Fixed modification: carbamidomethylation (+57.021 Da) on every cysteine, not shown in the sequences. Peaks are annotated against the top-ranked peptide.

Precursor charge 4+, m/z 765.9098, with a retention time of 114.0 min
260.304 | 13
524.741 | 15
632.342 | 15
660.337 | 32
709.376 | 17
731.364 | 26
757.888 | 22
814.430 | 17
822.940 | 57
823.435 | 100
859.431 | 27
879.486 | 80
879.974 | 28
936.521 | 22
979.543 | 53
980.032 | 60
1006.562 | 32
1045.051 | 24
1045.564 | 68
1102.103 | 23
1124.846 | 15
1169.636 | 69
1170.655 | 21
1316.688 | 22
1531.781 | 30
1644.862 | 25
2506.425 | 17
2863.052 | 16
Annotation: y8 (1006.56), y9 (1169.64), y10 (1316.69), y11^2+ (709.38), y12 (1531.78), y13 (1644.86), y13^2+ (822.94), y14^2+ (879.49), y16^2+ (979.54), y17^2+ (1045.05), b6 (660.34), b7 (731.36), b8 (859.43), y12-17^2+ (757.89), y13-17^2+ (814.43), a6 (632.34), y13^2+ 13C (823.44)
Best candidate: AFQAEIAQLMSLIINTFYSNKEIFLR
P(correct): 90%
Modifications: none
Formula: C142H222N34O39S
Theoretical neutral mass: 3059.6154 Da
Measured neutral mass: 3059.610 Da

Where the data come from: Species of origin: Homo sapiens. Sample conditions: material: lung tissue; clinical group: lung adenocarcinoma tumor; method: nanoLC-MS/MS, Q Exactive Plus, data-dependent, label-free. Fragment ions were generated by HCD.